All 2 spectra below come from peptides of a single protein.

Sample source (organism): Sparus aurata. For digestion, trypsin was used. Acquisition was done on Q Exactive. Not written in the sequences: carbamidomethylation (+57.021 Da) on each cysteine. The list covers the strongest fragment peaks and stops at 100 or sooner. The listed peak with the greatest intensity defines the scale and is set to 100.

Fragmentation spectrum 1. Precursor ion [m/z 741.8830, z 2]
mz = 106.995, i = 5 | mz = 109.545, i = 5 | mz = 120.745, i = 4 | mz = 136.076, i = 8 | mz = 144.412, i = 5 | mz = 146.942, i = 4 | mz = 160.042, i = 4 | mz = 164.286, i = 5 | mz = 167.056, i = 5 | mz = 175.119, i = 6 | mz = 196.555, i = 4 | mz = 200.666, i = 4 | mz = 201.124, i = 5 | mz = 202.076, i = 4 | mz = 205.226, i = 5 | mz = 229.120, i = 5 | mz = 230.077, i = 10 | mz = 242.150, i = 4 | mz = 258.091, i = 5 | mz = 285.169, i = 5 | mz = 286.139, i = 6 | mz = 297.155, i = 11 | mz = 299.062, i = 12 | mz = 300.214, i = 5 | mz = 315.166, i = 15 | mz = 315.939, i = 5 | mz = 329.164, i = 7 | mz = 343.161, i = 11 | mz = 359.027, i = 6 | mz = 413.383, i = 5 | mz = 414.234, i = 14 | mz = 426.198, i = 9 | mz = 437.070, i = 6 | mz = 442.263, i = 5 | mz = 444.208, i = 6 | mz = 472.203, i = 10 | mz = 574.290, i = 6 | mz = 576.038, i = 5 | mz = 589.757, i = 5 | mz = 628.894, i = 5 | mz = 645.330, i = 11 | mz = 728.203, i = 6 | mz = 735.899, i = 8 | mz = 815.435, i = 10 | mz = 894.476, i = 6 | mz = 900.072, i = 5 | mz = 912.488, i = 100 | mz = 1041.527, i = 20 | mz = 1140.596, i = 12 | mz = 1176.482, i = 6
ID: GDGLVEPGLASGPSAR - 99%
Peak labels: 175.119 (y(1)); 201.124 (int. VE-CO); 229.120 (int. VE); 230.077 (b(3)); 242.150 (int. GLA); 286.139 (int. DGL); 315.166 (a(4)); 343.161 (b(4)); 574.290 (y(6)); 645.330 (y(7)); 815.435 (y(9)); 894.476 (y(10)-H2O); 912.488 (y(10)); 1041.527 (y(11)); 1140.596 (y(12))

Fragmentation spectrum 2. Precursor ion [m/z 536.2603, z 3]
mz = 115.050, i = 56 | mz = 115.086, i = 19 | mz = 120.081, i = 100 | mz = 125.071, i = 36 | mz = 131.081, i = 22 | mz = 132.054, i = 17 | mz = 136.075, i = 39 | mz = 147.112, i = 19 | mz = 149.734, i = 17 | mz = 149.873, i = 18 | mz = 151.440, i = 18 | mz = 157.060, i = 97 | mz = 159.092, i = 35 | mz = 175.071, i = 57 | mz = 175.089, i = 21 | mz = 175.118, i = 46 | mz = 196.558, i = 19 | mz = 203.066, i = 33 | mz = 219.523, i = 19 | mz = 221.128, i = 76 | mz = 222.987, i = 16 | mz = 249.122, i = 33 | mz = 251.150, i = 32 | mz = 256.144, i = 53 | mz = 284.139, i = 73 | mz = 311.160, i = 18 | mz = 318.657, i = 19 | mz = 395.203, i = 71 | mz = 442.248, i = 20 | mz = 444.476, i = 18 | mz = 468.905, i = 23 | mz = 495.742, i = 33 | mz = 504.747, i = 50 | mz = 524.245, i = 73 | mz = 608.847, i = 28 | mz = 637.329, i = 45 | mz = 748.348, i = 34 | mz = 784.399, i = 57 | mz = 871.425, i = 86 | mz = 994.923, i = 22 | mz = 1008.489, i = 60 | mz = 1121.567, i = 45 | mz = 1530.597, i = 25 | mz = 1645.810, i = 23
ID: SDPWLHSFLEGYR - 99%
Peak labels: 120.081 (Imm-F); 136.075 (Imm-Y); 159.092 (Imm-W); 175.071 (a(2)); 175.118 (y(1)); 203.066 (b(2)); 251.150 (int. LH); 256.144 (int. PW-CO); 284.139 (int. PW); 395.203 (y(3)); 468.905 (y(11)³⁺); 495.742 (y(8)-H2O²⁺); 504.747 (y(8)²⁺); 524.245 (y(4)); 637.329 (y(5)); 784.399 (y(6)); 871.425 (y(7)); 1008.489 (y(8)); 1121.567 (y(9))

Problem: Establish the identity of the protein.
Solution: Peroxisomal bifunctional enzyme (EHHADH, A0A671Z256).

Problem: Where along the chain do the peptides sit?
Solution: GDGLVEPGLASGPSAR (532-547), SDPWLHSFLEGYR (588-600).

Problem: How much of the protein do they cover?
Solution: A total of 29 of 719 residues (4%).